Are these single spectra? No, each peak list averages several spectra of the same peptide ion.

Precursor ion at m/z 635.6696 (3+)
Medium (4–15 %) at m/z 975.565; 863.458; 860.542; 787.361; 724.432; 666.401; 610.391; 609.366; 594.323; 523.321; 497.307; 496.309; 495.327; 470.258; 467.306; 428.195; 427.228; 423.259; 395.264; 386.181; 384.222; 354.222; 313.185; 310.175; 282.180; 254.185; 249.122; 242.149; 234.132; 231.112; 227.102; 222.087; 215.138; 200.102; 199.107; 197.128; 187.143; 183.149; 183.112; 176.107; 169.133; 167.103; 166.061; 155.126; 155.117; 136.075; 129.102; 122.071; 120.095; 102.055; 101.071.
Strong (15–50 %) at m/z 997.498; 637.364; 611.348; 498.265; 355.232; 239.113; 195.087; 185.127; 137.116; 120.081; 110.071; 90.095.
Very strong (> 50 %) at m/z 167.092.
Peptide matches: {"THFTSGGELDK(+8)LLAAGR(+10)N": "confident, 99%"}
PTMs: a heavy SILAC label on K11 and a heavy SILAC label on R17; Chemical formula: C69[13C]12H131N19[15N]6O27; Calculated monoisotopic mass: 1903.9871 Da; Source protein: Thiosulfate-binding protein (cysP, P16700); Residues: 321-338; Order not shown by the fragments: T1-H2, T4-L9, A15-N18
Fragment annotation: 427.23 [y4], 498.27 [y5], 611.35 [y6], 724.43 [y7], 860.54 [y8], 975.57 [y9], 239.11 [b2], 386.18 [b3], 594.32 [y6-NH3], 200.10 [internal AAG], 313.19 [internal LAAG], 102.06 [immonium E], 110.07 [immonium H], 120.08 [immonium F]

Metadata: Species: Escherichia coli. Peptide fragmentation: HCD.